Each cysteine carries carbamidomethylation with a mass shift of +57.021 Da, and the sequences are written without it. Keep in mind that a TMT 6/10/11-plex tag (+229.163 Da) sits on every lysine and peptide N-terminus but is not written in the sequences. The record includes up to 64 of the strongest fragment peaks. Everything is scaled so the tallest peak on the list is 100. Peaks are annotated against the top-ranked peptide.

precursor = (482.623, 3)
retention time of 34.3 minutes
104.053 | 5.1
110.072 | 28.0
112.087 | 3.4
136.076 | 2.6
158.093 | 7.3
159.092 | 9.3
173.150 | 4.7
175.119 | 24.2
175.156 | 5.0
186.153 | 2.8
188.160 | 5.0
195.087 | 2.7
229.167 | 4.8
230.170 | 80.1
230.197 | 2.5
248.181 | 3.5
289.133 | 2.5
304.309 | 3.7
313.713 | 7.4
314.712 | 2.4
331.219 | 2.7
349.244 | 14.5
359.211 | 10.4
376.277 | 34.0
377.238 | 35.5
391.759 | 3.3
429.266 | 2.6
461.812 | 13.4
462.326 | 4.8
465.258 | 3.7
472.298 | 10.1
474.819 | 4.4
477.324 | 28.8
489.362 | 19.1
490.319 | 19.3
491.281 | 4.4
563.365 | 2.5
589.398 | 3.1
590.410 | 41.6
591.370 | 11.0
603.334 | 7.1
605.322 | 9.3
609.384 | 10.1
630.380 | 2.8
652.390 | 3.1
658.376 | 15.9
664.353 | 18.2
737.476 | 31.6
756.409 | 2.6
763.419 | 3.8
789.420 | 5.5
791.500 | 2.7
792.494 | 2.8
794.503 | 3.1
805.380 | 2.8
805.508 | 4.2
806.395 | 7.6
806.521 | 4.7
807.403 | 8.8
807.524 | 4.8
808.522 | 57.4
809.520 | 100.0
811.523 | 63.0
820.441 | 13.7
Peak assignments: [(376.277, "y1+"), (489.362, "y2+"), (313.713, "y3++"), (391.759, "y5++"), (377.238, "b1+"), (664.353, "b4+"), (763.419, "b5+"), (820.441, "b6+"), (349.244, "a1+"), (110.072, "immonium H"), (230.170, "tag ion")]
Candidate: FTADVGHLK
P(correct): 99%
Elemental formula: C61[13C]8H110N14[15N]2O17
Theoretical neutral mass: 1444.8444 Da
Backbone bonds with an ion: 6 of 8
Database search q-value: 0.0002
Taxon: Rattus norvegicus
Residues whose order the peaks leave open: T2-D4

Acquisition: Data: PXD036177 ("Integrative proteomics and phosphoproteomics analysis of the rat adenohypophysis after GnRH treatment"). Source species: Rattus norvegicus. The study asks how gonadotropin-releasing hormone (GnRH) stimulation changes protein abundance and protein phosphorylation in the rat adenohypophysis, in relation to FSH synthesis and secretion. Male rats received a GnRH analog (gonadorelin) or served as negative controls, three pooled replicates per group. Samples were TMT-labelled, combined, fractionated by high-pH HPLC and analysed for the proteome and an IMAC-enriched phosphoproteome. Conditions of this sample: material: adenohypophysis; multiplexed conditions: negative control and GnRH (gonadorelin) treated. The sample was digested using trypsin. Fragmentation: HCD; instrument: Q Exactive HF.